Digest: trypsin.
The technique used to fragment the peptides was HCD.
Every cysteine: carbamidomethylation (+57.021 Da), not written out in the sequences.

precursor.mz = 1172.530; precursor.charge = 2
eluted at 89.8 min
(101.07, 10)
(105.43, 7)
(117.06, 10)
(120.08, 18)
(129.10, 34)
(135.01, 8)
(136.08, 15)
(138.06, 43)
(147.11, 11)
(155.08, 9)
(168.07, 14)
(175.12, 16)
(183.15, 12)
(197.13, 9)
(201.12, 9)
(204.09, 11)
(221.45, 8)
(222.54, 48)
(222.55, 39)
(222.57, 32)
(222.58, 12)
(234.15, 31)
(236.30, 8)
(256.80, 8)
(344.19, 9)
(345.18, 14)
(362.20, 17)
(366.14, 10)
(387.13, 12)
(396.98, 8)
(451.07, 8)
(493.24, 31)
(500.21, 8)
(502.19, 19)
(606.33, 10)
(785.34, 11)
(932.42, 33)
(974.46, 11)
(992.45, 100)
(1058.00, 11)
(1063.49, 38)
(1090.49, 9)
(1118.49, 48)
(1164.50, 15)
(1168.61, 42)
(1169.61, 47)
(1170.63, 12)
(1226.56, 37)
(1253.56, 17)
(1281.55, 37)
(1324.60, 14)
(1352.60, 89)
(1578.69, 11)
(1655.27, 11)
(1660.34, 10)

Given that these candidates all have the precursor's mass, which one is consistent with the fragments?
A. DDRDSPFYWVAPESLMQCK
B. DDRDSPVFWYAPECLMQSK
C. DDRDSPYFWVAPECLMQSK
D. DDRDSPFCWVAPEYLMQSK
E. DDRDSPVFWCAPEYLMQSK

Answer: B, DDRDSPVFWYAPECLMQSK. b and y ion matches: 7 for A, 15 for B, 11 for C, 6 for D and 10 for E.

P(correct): 0.90
Marked peaks: 101.07 imm Q | 120.08 imm F | 129.10 y1-18 | 136.08 imm Y | 147.11 y1 | 197.13 internal PV | 234.15 y2 | 344.19 y3-18 | 345.18 y3-17 | 362.20 y3 | 387.13 internal PEC | 493.24 y4 | 502.19 b4 | 606.33 y5 | 785.34 b7 | 932.42 b8 | 992.45 y8 | 1063.49 y9 | 1090.49 a9 | 1118.49 b9 | 1226.56 y10 | 1253.56 a10 | 1281.55 b10 | 1324.60 a11 | 1352.60 b11 | 1578.69 b13